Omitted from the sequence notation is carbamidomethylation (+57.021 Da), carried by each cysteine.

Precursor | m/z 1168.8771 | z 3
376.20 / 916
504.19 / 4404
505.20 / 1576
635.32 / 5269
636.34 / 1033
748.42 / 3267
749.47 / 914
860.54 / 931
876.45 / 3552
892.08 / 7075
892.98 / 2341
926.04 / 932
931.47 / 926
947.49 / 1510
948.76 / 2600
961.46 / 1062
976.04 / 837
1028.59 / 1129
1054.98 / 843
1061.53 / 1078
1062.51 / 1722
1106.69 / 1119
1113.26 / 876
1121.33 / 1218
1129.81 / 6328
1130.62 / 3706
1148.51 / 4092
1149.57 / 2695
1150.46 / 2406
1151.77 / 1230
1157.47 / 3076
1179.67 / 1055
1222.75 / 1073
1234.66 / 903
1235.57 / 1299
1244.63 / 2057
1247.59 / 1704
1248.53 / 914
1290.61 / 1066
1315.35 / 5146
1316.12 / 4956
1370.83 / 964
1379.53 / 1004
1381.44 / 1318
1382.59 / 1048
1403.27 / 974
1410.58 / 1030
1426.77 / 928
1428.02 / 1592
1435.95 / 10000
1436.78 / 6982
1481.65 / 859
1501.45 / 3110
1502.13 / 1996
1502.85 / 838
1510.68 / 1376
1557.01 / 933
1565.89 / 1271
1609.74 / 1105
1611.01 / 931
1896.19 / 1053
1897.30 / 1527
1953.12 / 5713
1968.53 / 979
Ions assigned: 376.20 -> y3+ | 504.19 -> y5+ | 635.32 -> y6+ | 748.42 -> y7+ | 876.45 -> y8+ | 947.49 -> y9+ | 1061.53 -> y10+ | 1148.51 -> y11+ | 1247.59 -> y12+ | 1410.58 -> y13+ | 1609.74 -> y15+ | 1062.51 -> y20++ | 1481.65 -> y28++ | 961.46 -> b10+ | 1121.33 -> b11+ | 1234.66 -> b12+ | 1510.68 -> b14+ | 892.08 -> b17++ | 948.76 -> b18++ | 1129.81 -> b21++ | 1222.75 -> b23++ | 1315.35 -> b25++ | 1379.53 -> b26++ | 1435.95 -> b27++ | 1501.45 -> b28++ | 1426.77 -> b27-H2O++ | 505.20 -> y5+ isotope | 636.34 -> y6+ isotope | 749.47 -> y7+ isotope | 1149.57 -> y11+ isotope | 1248.53 -> y12+ isotope
Plausible peptides:
1. VPAFESASGDCLFESNAIAQYVSNAQLMGANSR: near certain
Elemental formula: C149H230N42O52S2
Theoretical neutral mass: 3503.6086 Da
Intensity explained: 57%
Bonds covered: 18 of 32

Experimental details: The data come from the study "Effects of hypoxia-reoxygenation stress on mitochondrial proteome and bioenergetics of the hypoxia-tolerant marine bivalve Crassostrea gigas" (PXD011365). Sample origin: Magallana gigas. Sample conditions: material: gill mitochondria; extract: phosphoprotein-enriched mitochondrial proteins. For digestion, trypsin was used. Fragments were measured at unit resolution, so match them within 0.5 m/z.